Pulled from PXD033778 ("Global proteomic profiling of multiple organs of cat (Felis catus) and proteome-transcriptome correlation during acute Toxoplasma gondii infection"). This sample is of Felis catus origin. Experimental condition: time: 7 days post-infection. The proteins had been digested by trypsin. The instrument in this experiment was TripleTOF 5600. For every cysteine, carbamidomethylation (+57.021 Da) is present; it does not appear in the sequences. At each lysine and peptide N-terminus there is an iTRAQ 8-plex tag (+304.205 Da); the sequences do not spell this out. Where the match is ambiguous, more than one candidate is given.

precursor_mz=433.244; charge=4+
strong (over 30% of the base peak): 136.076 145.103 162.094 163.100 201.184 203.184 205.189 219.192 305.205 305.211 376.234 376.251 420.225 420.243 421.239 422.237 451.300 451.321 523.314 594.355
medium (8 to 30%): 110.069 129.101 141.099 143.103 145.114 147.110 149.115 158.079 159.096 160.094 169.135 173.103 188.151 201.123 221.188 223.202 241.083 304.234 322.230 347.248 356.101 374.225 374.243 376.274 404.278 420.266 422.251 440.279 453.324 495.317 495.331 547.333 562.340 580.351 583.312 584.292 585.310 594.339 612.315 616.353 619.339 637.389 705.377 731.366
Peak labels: 451.321 (y1); 580.351 (y2); 376.251 (b1); 523.314 (b2); 594.355 (b3); 562.340 (y2-H2O); 495.317 (a2); 305.211 (whole tag)
Top candidate: AFAAQEDLEK (0.99)
Modified residues: only the fixed ones; Molecular formula: C63[13C]14H124N18[15N]2O24; Calculated mass: 1728.9508 Da; Matched intensity: 23%; Organism: Felis catus; Order taken from the database: A4-L8